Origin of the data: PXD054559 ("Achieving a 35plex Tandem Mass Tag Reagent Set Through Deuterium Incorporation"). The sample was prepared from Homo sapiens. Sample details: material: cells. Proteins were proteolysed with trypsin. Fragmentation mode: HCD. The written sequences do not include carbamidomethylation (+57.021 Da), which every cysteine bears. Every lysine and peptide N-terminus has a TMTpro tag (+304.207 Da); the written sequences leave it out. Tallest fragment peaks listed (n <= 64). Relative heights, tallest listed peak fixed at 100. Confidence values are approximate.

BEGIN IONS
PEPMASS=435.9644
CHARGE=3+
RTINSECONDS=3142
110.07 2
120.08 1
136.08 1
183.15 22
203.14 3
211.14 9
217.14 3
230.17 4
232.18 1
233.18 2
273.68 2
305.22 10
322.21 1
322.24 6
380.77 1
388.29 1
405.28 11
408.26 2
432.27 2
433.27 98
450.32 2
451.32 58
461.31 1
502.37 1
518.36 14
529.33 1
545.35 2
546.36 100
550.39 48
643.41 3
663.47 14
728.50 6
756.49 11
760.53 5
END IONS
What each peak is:
y1	451.32
y2	550.39
y3	663.47
y4	760.53
y4^2	380.77
b2	433.27
b3	546.36
b4	643.41
b5	756.49
a2	405.28
a3	518.36
a5	728.50
internal-LP-28	183.15
internal-LP	211.14
cleaved tag	305.22
Candidate sequences:
- AGLPIVK 0.40
- AGLPVIK 0.35
- something else 0.25
Measured neutral mass: 1304.871 Da